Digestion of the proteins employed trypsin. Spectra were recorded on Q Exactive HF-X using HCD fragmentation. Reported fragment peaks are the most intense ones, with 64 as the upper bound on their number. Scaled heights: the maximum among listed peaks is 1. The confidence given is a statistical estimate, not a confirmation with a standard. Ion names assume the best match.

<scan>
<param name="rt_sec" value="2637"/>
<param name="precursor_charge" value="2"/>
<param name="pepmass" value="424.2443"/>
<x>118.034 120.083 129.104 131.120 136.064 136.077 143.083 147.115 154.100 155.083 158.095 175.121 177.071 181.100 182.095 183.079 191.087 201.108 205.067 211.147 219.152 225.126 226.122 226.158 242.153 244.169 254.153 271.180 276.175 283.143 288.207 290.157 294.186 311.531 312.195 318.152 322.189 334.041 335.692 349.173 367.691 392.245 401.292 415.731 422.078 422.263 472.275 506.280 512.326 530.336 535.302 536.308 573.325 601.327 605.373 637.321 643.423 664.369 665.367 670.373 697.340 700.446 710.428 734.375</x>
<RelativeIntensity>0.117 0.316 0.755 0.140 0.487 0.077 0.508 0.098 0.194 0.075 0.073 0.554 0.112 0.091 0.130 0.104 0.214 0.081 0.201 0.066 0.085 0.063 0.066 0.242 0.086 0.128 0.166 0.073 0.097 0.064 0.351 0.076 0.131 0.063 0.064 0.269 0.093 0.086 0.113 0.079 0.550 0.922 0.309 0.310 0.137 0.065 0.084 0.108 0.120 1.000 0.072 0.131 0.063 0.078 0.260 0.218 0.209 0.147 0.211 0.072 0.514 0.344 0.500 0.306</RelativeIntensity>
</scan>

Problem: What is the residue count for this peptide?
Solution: A total of 7 residues.

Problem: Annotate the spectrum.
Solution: 175.12 is y1+, 288.21 is y2+, 401.29 is y3+, 530.34 is y4+, 643.42 is y5+, 700.45 is y6+, 205.07 is b2+, 318.15 is b3+, 158.10 is y1-NH3+, 271.18 is y2-NH3+, 512.33 is y4-H2O+, 254.15 is b3-CH4SO+, 177.07 is a2+, 290.16 is a3+, 392.25 is precursor-CH4SO++, 415.73 is precursor-NH3++

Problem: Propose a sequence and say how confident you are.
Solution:
1) M(ox)GIEILR, firm, 99%

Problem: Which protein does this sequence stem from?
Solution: Isoleucine--tRNA ligase (ileS, A0AB35FYW9, Leuconostoc gelidum), residues 615 to 621 (shared; other genes: 1).

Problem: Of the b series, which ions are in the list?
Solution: b2 and b3.